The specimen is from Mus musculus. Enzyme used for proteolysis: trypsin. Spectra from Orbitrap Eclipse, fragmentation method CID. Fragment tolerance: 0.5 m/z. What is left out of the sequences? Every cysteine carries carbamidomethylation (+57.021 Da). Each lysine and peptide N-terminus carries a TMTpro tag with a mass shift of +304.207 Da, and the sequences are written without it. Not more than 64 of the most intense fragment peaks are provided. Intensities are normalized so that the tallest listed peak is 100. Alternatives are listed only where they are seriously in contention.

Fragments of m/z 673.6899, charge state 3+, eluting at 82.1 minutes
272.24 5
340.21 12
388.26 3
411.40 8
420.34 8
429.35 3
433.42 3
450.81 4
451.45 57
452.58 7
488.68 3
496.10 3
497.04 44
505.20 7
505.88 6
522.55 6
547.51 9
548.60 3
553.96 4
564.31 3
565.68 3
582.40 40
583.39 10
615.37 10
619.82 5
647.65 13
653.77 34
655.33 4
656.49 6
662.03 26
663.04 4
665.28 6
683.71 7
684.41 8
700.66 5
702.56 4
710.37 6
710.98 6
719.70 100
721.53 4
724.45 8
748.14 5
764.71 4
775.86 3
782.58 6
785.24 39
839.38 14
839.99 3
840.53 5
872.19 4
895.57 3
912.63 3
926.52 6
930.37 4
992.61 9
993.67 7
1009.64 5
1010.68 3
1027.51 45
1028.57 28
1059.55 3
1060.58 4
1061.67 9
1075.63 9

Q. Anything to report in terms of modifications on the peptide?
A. No modification to report.

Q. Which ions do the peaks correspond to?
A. y1 451.45 | y2 582.40 | y4 782.58 | y5 895.57 | y6 992.61 | y6²⁺ 497.04 | y7²⁺ 547.51 | b5 839.38 | b6 926.52 | b7 1027.51 | b11²⁺ 719.70 | b12²⁺ 785.24 | y7-H2O 1075.63 | y1 13C 452.58 | y2 13C 583.39 | y6 13C 993.67 | b7 13C 1028.57

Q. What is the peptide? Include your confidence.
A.
1. CGPGYSTPLEAMK | 99%